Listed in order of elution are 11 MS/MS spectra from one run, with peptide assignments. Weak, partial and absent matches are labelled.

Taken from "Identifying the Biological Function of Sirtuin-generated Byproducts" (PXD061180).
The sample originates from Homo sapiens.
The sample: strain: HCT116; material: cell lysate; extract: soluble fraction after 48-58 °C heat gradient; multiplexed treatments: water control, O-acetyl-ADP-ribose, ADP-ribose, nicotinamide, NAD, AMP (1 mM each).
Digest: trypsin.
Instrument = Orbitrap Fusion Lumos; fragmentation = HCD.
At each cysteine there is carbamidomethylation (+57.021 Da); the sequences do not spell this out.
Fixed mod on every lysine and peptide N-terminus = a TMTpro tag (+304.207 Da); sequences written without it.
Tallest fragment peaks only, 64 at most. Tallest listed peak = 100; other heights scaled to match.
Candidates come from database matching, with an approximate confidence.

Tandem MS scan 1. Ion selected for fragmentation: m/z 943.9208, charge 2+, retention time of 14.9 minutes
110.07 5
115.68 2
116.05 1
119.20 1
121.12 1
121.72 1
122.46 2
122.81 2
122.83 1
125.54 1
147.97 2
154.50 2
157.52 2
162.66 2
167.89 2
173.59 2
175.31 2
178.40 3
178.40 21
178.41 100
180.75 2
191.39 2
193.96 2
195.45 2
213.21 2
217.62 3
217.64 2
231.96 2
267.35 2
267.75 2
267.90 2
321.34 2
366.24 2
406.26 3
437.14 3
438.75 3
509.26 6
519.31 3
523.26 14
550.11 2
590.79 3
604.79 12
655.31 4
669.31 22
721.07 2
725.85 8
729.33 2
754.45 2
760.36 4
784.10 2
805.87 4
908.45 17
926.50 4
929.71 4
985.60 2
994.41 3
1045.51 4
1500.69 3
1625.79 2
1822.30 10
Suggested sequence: unassigned

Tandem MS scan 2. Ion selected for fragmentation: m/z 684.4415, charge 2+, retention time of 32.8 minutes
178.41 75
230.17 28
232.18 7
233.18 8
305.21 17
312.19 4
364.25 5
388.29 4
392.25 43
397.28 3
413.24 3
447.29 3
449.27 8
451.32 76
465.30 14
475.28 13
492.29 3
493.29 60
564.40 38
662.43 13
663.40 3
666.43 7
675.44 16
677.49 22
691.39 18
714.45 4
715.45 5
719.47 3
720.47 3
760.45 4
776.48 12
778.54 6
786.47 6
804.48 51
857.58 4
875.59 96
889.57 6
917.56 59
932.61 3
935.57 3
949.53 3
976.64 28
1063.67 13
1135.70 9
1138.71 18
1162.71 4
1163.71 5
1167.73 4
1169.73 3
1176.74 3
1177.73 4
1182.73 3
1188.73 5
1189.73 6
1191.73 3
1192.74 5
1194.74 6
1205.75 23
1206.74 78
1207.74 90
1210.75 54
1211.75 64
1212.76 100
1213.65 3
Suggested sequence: STPTLIK
Match probability: 95%
Next best: -
Mass error: +0.3 ppm | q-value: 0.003 | Organism: Homo sapiens
Peak identities:
178.41 75 none
230.17 28 none
232.18 7 none
233.18 8 none
305.21 17 whole tag
312.19 4 int PTL
364.25 5 a(1)
388.29 4 none
392.25 43 b(1)
397.28 3 none
413.24 3 int TPTL
447.29 3 none
449.27 8 none
451.32 76 y(1)
465.30 14 a(2)
475.28 13 b(2)-H2O
492.29 3 none
493.29 60 b(2)
564.40 38 y(2)
662.43 13 none
663.40 3 a(4)
666.43 7 none
675.44 16 p-H2O^2
677.49 22 y(3)
691.39 18 b(4)
714.45 4 none
715.45 5 none
719.47 3 none
720.47 3 none
760.45 4 none
776.48 12 a(5)
778.54 6 y(4)
786.47 6 b(5)-H2O
804.48 51 b(5)
857.58 4 y(5)-H2O
875.59 96 y(5)
889.57 6 a(6)
917.56 59 b(6)
932.61 3 none
935.57 3 none
949.53 3 none
976.64 28 y(6)
1063.67 13 none
1135.70 9 none
1138.71 18 none
1162.71 4 none
1163.71 5 none
1167.73 4 none
1169.73 3 none
1176.74 3 none
1177.73 4 none
1182.73 3 none
1188.73 5 none
1189.73 6 none
1191.73 3 none
1192.74 5 none
1194.74 6 none
1205.75 23 none
1206.74 78 none
1207.74 90 none
1210.75 54 none
1211.75 64 none
1212.76 100 none
1213.65 3 none

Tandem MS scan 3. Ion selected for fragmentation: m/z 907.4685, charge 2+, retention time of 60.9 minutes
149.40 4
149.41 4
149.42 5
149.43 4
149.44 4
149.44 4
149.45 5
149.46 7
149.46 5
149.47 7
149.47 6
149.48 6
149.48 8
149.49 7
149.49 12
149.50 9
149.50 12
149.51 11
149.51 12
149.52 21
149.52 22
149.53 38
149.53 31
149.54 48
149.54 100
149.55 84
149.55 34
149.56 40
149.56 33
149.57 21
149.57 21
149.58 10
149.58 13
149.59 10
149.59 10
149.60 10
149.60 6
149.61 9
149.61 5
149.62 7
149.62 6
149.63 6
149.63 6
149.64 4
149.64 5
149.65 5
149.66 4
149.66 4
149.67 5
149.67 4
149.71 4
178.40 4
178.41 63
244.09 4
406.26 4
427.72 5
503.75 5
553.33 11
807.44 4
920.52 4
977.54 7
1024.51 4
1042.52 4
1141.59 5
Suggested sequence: no reliable match

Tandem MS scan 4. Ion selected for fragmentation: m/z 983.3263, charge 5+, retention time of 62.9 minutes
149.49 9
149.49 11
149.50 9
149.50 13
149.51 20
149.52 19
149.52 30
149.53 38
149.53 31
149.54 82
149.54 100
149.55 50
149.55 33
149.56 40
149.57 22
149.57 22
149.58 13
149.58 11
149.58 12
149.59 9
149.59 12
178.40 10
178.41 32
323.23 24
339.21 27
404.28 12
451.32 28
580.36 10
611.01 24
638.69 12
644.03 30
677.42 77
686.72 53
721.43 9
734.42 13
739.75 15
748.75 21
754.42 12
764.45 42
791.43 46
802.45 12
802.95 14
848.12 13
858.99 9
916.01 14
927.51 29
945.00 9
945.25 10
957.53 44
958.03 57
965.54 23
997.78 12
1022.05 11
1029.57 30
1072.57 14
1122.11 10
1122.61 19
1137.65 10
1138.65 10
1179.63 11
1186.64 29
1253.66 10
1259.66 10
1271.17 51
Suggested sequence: unassigned

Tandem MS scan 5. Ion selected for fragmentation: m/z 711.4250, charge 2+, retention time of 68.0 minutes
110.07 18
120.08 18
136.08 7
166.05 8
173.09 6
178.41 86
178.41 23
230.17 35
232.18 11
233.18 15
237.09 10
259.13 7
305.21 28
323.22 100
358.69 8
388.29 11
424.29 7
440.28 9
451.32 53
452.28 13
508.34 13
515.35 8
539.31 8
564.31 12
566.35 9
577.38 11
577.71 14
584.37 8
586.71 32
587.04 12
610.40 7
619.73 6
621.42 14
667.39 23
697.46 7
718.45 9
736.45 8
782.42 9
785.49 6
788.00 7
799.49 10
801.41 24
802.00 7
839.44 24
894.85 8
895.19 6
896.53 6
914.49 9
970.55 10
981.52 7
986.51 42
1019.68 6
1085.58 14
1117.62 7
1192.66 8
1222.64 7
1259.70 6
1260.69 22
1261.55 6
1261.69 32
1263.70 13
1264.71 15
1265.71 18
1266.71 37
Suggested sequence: FSFDLGK
Match probability: 85%
Next best: other (15%)
Mass error: +10.1 ppm
Peak identities:
110.07 18 none
120.08 18 imm. F
136.08 7 none
166.05 8 none
173.09 6 none
178.41 86 none
178.41 23 none
230.17 35 none
232.18 11 none
233.18 15 none
237.09 10 none
259.13 7 none
305.21 28 whole tag
323.22 100 none
358.69 8 none
388.29 11 none
424.29 7 a(1)
440.28 9 none
451.32 53 y(1)
452.28 13 b(1)
508.34 13 y(2)
515.35 8 none
539.31 8 b(2)
564.31 12 none
566.35 9 none
577.38 11 none
577.71 14 none
584.37 8 none
586.71 32 none
587.04 12 none
610.40 7 none
619.73 6 none
621.42 14 y(3)
667.39 23 none
697.46 7 none
718.45 9 y(4)-H2O
736.45 8 y(4)
782.42 9 none
785.49 6 none
788.00 7 none
799.49 10 none
801.41 24 b(4)
802.00 7 none
839.44 24 none
894.85 8 none
895.19 6 none
896.53 6 none
914.49 9 b(5)
970.55 10 y(6)
981.52 7 none
986.51 42 none
1019.68 6 none
1085.58 14 none
1117.62 7 none
1192.66 8 none
1222.64 7 none
1259.70 6 none
1260.69 22 none
1261.55 6 none
1261.69 32 none
1263.70 13 none
1264.71 15 none
1265.71 18 none
1266.71 37 none

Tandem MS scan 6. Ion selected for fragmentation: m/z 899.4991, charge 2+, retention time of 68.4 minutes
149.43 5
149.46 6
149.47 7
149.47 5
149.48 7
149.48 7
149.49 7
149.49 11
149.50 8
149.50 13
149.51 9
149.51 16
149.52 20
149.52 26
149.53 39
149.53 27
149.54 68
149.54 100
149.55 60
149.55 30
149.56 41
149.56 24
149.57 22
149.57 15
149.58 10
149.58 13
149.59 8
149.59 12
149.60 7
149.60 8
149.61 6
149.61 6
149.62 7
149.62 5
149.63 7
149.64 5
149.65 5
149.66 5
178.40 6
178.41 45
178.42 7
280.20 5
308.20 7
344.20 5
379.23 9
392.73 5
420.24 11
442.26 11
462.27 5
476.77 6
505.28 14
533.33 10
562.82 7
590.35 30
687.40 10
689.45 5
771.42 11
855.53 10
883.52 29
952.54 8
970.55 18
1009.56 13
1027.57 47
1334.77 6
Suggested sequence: no peptide assigned

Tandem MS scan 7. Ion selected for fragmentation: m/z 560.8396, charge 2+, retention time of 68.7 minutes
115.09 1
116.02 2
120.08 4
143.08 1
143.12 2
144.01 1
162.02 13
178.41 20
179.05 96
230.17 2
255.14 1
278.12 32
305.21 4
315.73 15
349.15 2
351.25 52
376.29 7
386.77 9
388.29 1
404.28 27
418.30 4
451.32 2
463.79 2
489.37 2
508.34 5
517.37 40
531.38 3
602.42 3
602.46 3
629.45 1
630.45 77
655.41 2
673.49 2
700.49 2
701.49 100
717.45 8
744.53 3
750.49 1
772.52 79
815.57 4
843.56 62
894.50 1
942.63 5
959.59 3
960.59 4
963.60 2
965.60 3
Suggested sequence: none found

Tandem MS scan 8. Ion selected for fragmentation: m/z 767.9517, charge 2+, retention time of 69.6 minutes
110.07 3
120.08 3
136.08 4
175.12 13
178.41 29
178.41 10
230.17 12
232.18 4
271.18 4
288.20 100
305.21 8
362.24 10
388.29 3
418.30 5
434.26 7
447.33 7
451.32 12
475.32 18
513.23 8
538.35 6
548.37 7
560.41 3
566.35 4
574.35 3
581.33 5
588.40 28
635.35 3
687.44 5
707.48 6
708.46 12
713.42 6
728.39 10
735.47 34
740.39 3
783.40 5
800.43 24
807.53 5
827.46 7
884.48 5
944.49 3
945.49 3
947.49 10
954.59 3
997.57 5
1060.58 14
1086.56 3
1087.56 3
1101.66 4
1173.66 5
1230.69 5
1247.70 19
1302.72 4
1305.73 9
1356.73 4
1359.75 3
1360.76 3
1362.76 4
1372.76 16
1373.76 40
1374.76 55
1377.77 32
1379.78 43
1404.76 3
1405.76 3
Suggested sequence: no reliable match
Part of the spectrum fits: EFFVGLSK [z=2] - y(1) = 451.32, y(2) = 538.35, b(2) = 581.33, y(4) = 708.46, b(3) = 728.39, y(5) = 807.53, b(4) = 827.46, b(5) = 884.48, y(6) = 954.59, b(6) = 997.57, y(7) = 1101.66

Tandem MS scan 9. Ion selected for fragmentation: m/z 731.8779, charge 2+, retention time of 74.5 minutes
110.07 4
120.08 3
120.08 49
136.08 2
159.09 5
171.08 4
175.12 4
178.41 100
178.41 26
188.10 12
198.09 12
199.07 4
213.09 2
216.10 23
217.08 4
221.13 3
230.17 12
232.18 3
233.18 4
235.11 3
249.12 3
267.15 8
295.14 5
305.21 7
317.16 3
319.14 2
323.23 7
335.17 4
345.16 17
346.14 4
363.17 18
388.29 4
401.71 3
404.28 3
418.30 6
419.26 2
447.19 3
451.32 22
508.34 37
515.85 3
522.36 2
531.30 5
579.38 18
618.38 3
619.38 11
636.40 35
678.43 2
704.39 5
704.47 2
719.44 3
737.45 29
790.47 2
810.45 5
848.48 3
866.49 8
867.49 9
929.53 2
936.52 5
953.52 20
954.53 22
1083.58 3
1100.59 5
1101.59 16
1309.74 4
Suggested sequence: no reliable match

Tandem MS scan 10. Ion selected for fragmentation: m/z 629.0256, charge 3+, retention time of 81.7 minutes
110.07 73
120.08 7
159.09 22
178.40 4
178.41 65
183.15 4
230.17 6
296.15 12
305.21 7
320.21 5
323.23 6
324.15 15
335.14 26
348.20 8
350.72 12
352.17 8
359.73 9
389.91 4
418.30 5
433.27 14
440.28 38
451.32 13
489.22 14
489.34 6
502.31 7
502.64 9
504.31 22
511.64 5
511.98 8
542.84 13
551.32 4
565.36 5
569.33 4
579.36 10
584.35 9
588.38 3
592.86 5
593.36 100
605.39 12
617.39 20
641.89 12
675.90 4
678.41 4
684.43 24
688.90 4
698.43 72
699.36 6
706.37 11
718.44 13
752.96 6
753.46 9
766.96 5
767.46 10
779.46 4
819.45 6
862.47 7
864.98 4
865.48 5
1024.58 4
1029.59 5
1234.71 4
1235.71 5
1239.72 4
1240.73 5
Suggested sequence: none found

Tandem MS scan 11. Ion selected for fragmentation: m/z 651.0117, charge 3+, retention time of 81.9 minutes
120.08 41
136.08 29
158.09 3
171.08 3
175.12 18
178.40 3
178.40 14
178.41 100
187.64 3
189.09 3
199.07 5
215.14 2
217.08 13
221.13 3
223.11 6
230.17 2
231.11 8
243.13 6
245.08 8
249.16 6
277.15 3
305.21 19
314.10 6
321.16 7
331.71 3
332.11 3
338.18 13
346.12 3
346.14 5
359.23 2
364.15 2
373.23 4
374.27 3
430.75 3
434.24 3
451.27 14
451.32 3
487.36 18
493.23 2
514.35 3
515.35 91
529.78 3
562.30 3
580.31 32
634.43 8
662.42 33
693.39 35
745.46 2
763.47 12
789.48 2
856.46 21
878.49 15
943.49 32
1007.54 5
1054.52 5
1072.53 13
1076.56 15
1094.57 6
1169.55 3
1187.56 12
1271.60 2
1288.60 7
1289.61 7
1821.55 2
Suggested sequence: no peptide assigned